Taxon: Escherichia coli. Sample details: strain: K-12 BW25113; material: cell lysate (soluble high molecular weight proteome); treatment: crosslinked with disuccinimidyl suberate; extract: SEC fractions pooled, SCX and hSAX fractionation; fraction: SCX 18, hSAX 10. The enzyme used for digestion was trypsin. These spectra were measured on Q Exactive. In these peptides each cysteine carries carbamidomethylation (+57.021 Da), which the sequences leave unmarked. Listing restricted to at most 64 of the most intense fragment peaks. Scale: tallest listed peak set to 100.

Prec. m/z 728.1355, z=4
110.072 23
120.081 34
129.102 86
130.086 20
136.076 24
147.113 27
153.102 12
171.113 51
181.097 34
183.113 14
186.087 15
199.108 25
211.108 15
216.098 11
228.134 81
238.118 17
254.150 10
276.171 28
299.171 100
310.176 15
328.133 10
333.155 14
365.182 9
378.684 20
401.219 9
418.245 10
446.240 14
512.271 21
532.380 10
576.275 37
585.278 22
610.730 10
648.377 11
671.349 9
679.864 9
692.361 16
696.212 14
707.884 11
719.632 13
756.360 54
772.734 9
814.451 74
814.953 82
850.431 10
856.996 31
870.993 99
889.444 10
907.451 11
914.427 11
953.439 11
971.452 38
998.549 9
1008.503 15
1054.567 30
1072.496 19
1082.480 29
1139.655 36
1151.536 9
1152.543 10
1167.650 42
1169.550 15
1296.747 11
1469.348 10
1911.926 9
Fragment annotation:
120.08 → Imm-F
129.10 → y1-H2O
130.09 → y1-NH3
136.08 → Imm-Y
147.11 → y1
171.11 → LG internal
181.10 → PT-H2O internal
186.09 → NA internal
199.11 → PT internal
211.11 → b2-NH3
216.10 → TGG internal
228.13 → b2
276.17 → FK internal
299.17 → b3
310.18 → y2
333.16 → NAF internal
378.68 → y6^2+
418.25 → a4
446.24 → b4
512.27 → y4
576.28 → y11-H2O^2+
585.28 → y11^2+
671.35 → b12-NH3^2+
679.86 → b12^2+
692.36 → y6-CH4SO
756.36 → y6
814.45 → b15^2+
814.95 → b15^2+ 13C
850.43 → y8-CH4SO
870.99 → b16^2+
907.45 → y9-CH4SO
914.43 → y8
953.44 → y9-H2O
971.45 → y9
998.55 → b19^2+
1008.50 → y10-CH4SO
1072.50 → y10
1151.54 → y11-H2O
1152.54 → y11-H2O 13C
1169.55 → y11
Potential peptides:
* INAFKPTADRPFVLGLPTGGTPM[Oxidation]TTYK, 99%
Formula: C133H209N33O38S | Calculated mass: 2908.5157 Da | Explained intensity: 75% | Backbone bonds with an ion: 13 of 26 | From protein: Glucosamine-6-phosphate deaminase (nagB, P0A760) | Protein positions: 24-50 | Species: Escherichia coli | Measured neutral mass: 2908.513 Da | Order taken from the database: I1-N2, K5-F12, V13-G15, G20-T21, P22-M23